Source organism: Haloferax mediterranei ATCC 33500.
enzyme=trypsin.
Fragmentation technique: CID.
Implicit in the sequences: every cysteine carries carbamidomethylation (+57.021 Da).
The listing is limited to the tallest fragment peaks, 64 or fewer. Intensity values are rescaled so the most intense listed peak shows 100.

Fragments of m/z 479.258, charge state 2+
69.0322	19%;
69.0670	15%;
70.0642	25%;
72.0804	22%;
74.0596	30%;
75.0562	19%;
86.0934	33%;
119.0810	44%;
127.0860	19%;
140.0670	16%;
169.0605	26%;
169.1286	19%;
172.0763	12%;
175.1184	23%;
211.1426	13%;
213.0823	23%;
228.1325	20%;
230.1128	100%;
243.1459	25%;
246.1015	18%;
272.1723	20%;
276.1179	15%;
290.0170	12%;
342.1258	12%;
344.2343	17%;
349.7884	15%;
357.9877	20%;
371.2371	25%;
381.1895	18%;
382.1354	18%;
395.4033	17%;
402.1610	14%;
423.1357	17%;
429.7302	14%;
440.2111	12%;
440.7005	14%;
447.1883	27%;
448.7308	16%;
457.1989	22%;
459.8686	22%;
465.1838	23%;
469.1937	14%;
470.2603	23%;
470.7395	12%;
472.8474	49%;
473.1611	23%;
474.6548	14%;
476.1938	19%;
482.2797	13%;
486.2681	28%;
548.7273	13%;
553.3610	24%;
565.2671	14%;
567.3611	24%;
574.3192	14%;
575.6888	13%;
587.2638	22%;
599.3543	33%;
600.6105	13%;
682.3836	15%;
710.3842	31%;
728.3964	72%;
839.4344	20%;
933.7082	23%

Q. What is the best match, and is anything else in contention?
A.
1. TQT(+27.99)LDVPR	90%

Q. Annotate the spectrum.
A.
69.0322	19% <?>;
69.0670	15% <?>;
70.0642	25% <P immonium>;
72.0804	22% <V immonium>;
74.0596	30% <a(1)>;
75.0562	19% <?>;
86.0934	33% <L/I immonium>;
119.0810	44% <?>;
127.0860	19% <?>;
140.0670	16% <?>;
169.0605	26% <?>;
169.1286	19% <?>;
172.0763	12% <?>;
175.1184	23% <y(1)>;
211.1426	13% <?>;
213.0823	23% <?>;
228.1325	20% <?>;
230.1128	100% <b(2)>;
243.1459	25% <?>;
246.1015	18% <?>;
272.1723	20% <y(2)>;
276.1179	15% <?>;
290.0170	12% <?>;
342.1258	12% <b(3)-NH3>;
344.2343	17% <?>;
349.7884	15% <?>;
357.9877	20% <?>;
371.2371	25% <y(3)>;
381.1895	18% <?>;
382.1354	18% <?>;
395.4033	17% <?>;
402.1610	14% <?>;
423.1357	17% <?>;
429.7302	14% <?>;
440.2111	12% <?>;
440.7005	14% <?>;
447.1883	27% <?>;
448.7308	16% <?>;
457.1989	22% <?>;
459.8686	22% <?>;
465.1838	23% <?>;
469.1937	14% <?>;
470.2603	23% <?>;
470.7395	12% <p-NH3(2+)>;
472.8474	49% <?>;
473.1611	23% <?>;
474.6548	14% <?>;
476.1938	19% <?>;
482.2797	13% <?>;
486.2681	28% <y(4)>;
548.7273	13% <?>;
553.3610	24% <?>;
565.2671	14% <?>;
567.3611	24% <?>;
574.3192	14% <?>;
575.6888	13% <?>;
587.2638	22% <b(5)>;
599.3543	33% <y(5)>;
600.6105	13% <?>;
682.3836	15% <?>;
710.3842	31% <y(6)-H2O>;
728.3964	72% <y(6)>;
839.4344	20% <y(7)-NH3>;
933.7082	23% <?>

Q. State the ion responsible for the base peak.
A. m/z 230.1128 is assigned as b(2), that is, the first 2 residues (TQ), charge 1+.

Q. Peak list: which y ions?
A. y1, y2, y3, y4, y5 and y6.

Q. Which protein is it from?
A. Phosphoesterase (hflC, I3R2N0), residues 75 to 82 (not unique: other genes encoding it, 1).